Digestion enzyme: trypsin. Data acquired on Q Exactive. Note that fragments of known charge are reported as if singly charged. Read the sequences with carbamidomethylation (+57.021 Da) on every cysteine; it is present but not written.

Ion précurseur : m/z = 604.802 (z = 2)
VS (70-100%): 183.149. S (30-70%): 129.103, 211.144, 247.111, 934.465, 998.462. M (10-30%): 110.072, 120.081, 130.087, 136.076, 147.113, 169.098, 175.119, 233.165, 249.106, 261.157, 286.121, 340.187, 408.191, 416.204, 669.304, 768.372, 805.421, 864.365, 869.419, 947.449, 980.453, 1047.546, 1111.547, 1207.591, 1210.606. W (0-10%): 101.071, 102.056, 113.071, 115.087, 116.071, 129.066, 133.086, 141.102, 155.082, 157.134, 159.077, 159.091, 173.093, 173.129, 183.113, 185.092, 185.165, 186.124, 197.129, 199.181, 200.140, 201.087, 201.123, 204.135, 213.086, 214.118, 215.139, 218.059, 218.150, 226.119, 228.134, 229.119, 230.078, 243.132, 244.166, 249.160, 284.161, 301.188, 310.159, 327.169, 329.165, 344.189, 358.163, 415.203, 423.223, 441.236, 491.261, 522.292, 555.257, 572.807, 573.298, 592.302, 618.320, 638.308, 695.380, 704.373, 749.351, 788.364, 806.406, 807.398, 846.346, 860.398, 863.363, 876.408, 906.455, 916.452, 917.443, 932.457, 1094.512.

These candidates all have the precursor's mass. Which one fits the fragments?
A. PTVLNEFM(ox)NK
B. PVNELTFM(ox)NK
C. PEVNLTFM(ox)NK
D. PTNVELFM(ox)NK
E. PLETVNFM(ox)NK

E. Ion types: b and y; matched: 5 for A, 6 for B, 5 for C, 5 for D and 12 for E.

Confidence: almost certain
Peaks accounted for: a2 = 183.149, b2 = 211.144, y8 = 998.462, y1-H2O = 129.103, y8-CH4SO = 934.465, y7 = 869.419, Imm-F = 120.081, b3 = 340.187, y5 = 669.304, y9 = 1111.547, y2 = 261.157, y1 = 147.113, y3 = 408.191, y7-CH4SO = 805.421, y6 = 768.372, y9-CH4SO = 1047.546, y1-NH3 = 130.087, y8-H2O = 980.453, y4 = 555.257, y6-CH4SO = 704.373, Imm-E = 102.056, b4 = 441.236, y4-CH4SO = 491.261, b5-H2O = 522.292, b4-H2O = 423.223, y9-NH3 = 1094.512, precursor-CH4SO++ = 572.807